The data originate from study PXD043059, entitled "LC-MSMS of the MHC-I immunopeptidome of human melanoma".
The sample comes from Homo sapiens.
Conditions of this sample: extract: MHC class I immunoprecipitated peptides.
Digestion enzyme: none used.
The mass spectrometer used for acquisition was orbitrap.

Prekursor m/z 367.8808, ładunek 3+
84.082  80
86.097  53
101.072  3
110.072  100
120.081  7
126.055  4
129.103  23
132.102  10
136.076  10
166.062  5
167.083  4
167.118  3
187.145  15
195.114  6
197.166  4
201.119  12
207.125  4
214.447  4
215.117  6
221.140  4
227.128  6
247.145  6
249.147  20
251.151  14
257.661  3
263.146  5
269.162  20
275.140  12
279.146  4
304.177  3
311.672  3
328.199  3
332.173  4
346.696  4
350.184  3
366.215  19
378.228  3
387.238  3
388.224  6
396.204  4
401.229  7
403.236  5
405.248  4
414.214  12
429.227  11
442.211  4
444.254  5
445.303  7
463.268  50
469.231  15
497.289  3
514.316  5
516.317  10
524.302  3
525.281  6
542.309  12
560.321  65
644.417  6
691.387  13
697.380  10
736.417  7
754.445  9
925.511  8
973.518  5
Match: KYLHPPPHL, 99%
Chemical formula: C54H80N14O11
Mass error: +6.8 ppm
Matched intensity: 68%
Backbone bonds with an ion: 6 of 8
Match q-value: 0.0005
Neutral mass: 1100.621 Da
Residues the ladder does not order: K1-L3
Fragment assignments:
K-NH3 immonium 84.082
L/I immonium 86.097
H immonium 110.072
y1 132.102
Y immonium 136.076
internal PP-CO 167.118
internal PP 195.114
y2-H2O 251.151
b4-NH3 2+ 263.146
y2 269.162
b2-NH3 275.140
b5-NH3 2+ 311.672
internal HPP 332.173
y3 366.215
b3-H2O 387.238
b3-NH3 388.224
b3 405.248
internal YLH 414.214
internal HPPP 429.227
y4 463.268
a4 514.316
b4-H2O 524.302
b4-NH3 525.281
b4 542.309
y5 560.321
y6 697.380
b6 736.417